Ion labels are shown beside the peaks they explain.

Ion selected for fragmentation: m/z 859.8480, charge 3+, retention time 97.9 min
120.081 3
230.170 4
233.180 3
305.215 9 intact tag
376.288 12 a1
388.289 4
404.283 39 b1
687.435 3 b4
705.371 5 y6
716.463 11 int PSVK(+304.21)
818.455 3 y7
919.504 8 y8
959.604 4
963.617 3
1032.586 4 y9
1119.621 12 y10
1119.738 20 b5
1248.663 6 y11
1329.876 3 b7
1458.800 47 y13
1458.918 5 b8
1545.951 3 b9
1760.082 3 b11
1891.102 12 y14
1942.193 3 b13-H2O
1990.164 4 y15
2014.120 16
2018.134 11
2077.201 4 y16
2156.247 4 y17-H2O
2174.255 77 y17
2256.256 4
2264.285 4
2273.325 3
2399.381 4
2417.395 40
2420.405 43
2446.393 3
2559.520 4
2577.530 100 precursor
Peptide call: (+304.21)-VPSVK(+304.21)PLESLTLSLLC(+57.02)GR
Probability correct: 0.99
Error: +0.0 ppm
Protein match: Intercellular adhesion molecule 2 (Icam2, F7F7V6)
Position in protein: 138-155
Stretches of unproven order: P6-L7, S13-R18

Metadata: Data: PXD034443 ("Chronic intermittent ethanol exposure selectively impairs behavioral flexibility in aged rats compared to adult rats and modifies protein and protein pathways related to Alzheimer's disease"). The sample comes from Rattus norvegicus. Sample conditions: material: hippocampus; time: aged (70 weeks old at start); tmt mix: ethanol gavage and water gavage rats; fraction: 3. Proteins were cut into peptides with trypsin. The instrument was Q Exactive HF.